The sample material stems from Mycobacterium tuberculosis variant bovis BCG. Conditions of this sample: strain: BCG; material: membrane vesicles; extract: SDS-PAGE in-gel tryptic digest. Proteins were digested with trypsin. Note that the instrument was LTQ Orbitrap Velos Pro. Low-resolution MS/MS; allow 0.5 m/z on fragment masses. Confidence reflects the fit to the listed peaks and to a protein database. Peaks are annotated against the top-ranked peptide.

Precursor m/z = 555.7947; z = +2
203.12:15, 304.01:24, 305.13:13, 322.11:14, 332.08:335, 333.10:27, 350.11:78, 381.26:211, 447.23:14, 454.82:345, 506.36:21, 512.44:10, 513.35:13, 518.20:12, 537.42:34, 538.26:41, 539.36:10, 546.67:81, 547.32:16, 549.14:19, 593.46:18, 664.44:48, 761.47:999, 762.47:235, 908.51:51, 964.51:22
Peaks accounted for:
b2: 203.12
b3-H2O: 332.08
b3: 350.11
y7^2+: 381.26
b4: 447.23
y8^2+: 454.82
y4: 506.36
precursor-H2O^2+: 546.67
y6: 664.44
y7: 761.47
y7 iso1: 762.47
y8: 908.51
b9: 964.51
Top candidate: DSFPASFIVK - 0.99
PTMs: none
Elemental formula: C53H79N11O15
Monoisotopic mass: 1109.5757 Da
Share of listed intensity explained: 91%
Bonds covered: 5 of 9
Organism: Mycobacterium tuberculosis
Measured neutral mass: 1109.575 Da
Order not shown by the fragments: D1-S2, A5-S6, F7-V9